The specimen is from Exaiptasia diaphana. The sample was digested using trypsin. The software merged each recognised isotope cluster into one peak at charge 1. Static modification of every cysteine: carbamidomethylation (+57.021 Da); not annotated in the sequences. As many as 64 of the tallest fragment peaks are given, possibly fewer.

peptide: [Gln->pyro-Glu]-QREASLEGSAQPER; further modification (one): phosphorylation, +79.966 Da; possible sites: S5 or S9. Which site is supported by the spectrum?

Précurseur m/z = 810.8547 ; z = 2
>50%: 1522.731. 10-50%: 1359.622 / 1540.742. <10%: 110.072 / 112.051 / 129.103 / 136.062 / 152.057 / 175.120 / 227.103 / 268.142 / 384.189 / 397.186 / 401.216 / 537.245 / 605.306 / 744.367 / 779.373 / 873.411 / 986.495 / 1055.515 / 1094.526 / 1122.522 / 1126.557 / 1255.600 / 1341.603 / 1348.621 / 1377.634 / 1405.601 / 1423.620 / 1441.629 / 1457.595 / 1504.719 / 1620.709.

The ions y7 at 744.367, y8 at 873.411 and y9 at 986.495 fit S5 and not S9. The peptide is [Gln->pyro-Glu]-QREAS[Phospho]LEGSAQPER, with the modification on S5.

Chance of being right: 99%
Assignments: 175.120 is y1, 268.142 is b2, 384.189 is y3-NH3, 397.186 is b3, 401.216 is y3, 537.245 is b5-H3PO4, 744.367 is y7, 779.373 is b7-H3PO4, 873.411 is y8, 986.495 is y9, 1055.515 is y10-H3PO4, 1122.522 is b11-H3PO4, 1126.557 is y11-H3PO4, 1255.600 is y12-H3PO4, 1348.621 is b13-H3PO4, 1620.709 is precursor